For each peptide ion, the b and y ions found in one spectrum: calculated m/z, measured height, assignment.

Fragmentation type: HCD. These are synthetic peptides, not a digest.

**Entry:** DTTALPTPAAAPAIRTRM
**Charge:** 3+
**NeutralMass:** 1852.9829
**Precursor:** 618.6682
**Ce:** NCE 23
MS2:
217.082[2] [b2]
389.167[11] [b4]
502.251[11] [b5]
577.827[3] [y11 2+]
676.877[100] [y13 2+]
733.419[13] [y14 2+]
768.938[6] [y15 2+]
819.461[4] [y16 2+]
END

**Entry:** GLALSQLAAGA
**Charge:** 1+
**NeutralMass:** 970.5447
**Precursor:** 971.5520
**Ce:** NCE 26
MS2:
242.150[36] [b3]
355.234[21] [b4]
402.235[10] [y5]
442.266[19] [b5]
530.293[18] [y6]
570.325[68] [b6]
617.325[6] [y7]
683.409[81] [b7]
754.446[100] [b8]
825.483[89] [b9]
882.504[25] [b10]
END

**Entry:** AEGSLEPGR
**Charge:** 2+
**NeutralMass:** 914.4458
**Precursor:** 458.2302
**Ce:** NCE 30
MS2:
175.119[4] [y1]
201.087[35] [b2]
232.140[1] [y2]
258.108[6] [b3]
286.164[1] [y5 2+]
329.193[49] [y3]
345.140[3] [b4]
458.236[24] [y4]
571.320[19] [y5]
658.352[12] [y6]
715.373[100] [y7]
844.416[3] [y8]
END

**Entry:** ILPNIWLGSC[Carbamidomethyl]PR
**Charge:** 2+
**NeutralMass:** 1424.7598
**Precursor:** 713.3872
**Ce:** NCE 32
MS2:
175.119[2] [y1]
227.175[10] [b2]
272.172[9] [y2]
432.202[5] [y3]
438.271[6] [b4]
519.234[10] [y4]
551.355[2] [b5]
576.256[88] [y5]
600.303[31] [y10 2+]
656.845[3] [y11 2+]
689.340[69] [y6]
737.434[2] [b6]
875.419[100] [y7]
988.503[34] [y8]
1102.546[20] [y9]
1199.599[49] [y10]
END

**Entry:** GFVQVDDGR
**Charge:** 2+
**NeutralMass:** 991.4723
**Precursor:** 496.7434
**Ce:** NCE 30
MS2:
175.119[6] [y1]
205.097[55] [b2]
232.140[36] [y2]
304.166[17] [b3]
345.164[5] [y6 2+]
347.167[24] [y3]
394.698[8] [y7 2+]
432.224[4] [b4]
462.194[44] [y4]
561.263[95] [y5]
689.321[100] [y6]
788.390[44] [y7]
END

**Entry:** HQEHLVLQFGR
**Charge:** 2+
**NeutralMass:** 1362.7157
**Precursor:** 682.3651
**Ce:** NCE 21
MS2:
232.140[8] [y2]
266.125[66] [b2]
379.209[10] [y3]
395.167[33] [b3]
507.267[14] [y4]
532.226[10] [b4]
613.836[100] [y10 2+]
620.352[23] [y5]
645.310[20] [b5]
719.420[17] [y6]
744.379[10] [b6]
832.504[17] [y7]
969.563[32] [y8]
985.521[9] [b8]
1098.605[75] [y9]
1226.664[13] [y10]
END